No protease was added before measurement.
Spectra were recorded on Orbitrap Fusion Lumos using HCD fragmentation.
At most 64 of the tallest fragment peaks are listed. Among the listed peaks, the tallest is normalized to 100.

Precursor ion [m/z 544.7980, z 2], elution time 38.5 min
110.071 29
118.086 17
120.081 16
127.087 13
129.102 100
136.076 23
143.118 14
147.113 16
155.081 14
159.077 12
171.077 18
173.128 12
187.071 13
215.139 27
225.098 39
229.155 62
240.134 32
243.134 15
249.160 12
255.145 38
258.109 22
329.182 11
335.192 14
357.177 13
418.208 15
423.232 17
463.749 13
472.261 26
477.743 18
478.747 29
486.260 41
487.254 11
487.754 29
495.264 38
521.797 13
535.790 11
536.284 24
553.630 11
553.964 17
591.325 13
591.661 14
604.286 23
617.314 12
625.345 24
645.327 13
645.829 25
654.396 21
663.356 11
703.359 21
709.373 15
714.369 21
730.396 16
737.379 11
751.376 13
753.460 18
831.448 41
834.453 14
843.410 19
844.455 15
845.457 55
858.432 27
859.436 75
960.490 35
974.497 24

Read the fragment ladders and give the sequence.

The 2+ precursor ion, m/z 544.7980, has neutral mass 1087.581 Da.

Series: y; read from: C-terminus; start: water plus a proton (19.018):
y1 118.086: +99.068 = V
y2 255.145: +137.059 = H
y3 418.208: +163.063 = Y
y4 604.286: +186.078 = W
y5 703.359: +99.073 = V
y6 831.448: +128.089 = K
y7 960.490: +129.042 = E
What is left from the last y ion to MH+: 128.10 = K

The match is KEKVWYHV (calculated mass 1087.581 Da).

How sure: confident, 99%
Explained peaks: 118.086: y1; 255.145: y2; 418.208: y3; 604.286: y4; 703.359: y5; 831.448: y6; 960.490: y7; 834.453: b6; 486.260: b7^2; 240.134: b2-H2O; 477.743: b7-NH3^2; 535.790: parent-H2O^2; 536.284: parent-NH3^2; 110.071: immonium H; 136.076: immonium Y